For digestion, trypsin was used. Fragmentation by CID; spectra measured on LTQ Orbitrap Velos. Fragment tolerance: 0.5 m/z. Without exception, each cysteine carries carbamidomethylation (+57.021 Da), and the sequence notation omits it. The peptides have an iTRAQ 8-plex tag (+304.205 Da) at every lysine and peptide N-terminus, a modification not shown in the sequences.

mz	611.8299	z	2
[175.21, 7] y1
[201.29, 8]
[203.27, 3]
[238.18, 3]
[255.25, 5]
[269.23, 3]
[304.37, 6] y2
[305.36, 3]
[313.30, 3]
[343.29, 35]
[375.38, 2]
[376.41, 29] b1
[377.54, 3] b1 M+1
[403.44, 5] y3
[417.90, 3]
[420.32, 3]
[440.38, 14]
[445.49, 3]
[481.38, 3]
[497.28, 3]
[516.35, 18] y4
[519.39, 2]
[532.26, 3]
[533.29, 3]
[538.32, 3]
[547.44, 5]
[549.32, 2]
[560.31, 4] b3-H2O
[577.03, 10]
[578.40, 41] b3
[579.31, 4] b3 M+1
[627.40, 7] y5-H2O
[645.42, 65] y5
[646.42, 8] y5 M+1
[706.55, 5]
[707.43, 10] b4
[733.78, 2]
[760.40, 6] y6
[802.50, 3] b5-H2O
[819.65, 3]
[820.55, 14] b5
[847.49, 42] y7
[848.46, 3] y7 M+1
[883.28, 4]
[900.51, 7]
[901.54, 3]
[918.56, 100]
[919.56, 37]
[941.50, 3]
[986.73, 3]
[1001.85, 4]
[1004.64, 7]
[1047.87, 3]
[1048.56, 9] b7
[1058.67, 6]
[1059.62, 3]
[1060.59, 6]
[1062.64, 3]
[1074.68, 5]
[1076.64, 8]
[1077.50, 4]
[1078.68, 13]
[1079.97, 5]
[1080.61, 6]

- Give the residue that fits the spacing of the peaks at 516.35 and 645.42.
  The step is 129.07; glutamate (E) has residue mass 129.04 and matches it.

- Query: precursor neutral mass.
  1221.645 Da = 2 × (m/z − 1.00728).

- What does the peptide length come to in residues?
  Length: 8 residues.

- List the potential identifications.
  * ASDELVER, high, 99%

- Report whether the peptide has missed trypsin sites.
  Count: 0.

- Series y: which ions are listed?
  y1, y2, y3, y4, y5, y6 and y7.

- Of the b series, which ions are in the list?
  b1, b3, b4, b5 and b7.